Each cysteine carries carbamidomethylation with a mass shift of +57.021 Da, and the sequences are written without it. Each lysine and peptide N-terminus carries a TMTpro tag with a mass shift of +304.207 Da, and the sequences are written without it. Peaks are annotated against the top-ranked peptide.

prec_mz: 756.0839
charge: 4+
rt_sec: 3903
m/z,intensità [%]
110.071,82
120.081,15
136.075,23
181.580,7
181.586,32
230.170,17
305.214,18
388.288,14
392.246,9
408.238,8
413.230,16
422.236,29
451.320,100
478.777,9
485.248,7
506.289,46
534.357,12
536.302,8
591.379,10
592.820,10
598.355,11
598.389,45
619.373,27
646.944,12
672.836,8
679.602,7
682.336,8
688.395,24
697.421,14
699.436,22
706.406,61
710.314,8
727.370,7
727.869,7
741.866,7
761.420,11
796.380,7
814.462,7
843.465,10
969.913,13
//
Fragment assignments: 110.071 -> imm(H); 120.081 -> imm(F); 136.075 -> imm(Y); 305.214 -> intact tag; 392.246 -> b1+; 413.230 -> b5-H2O++; 422.236 -> b5++; 451.320 -> y1+; 478.777 -> b6++; 506.289 -> b2+; 591.379 -> a3+; 592.820 -> b8++; 598.389 -> y2+; 619.373 -> b3+; 672.836 -> b9++; 688.395 -> b4-H2O+; 699.436 -> y3+; 706.406 -> b4+; 814.462 -> y4+; 843.465 -> b5+
Suggested sequence: SNISHINNCHYS[Phospho]DS[Phospho]NDTFK (0.55); SNISHINNCHY[Phospho]S[Phospho]DSNDTFK (0.20); SNISHINNCHY[Phospho]SDS[Phospho]NDTFK (0.20)
Too few site-determining ions to place the modification firmly.
Protein: TOG domain-containing protein (PF3D7_1322200, A0A5K1K9E8); Location: 3283-3301; Organism: Plasmodium falciparum; Precursor neutral mass: 3020.306 Da

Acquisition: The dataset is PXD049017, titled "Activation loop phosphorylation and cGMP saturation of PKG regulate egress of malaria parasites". The sample was taken from Plasmodium falciparum 3D7. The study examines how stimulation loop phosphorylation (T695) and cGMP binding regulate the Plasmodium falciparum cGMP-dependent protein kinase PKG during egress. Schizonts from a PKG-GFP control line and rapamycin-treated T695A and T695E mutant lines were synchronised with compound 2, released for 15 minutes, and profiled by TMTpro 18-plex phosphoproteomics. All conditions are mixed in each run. Sample conditions: strain: 3D7; material: schizonts; treatment: compound 2 for 2 h then washout for 15 min; extract: phosphopeptides (SMOAC TiO2 and Fe-NTA), high pH reversed-phase fraction; tmt mix: PKG-GFP control, pkg T695A and pkg T695E lines (rapamycin treated), 3 biological x 2 technical replicates; fraction: 4. The protease here was trypsin. Spectra from Orbitrap Eclipse, fragmentation method HCD.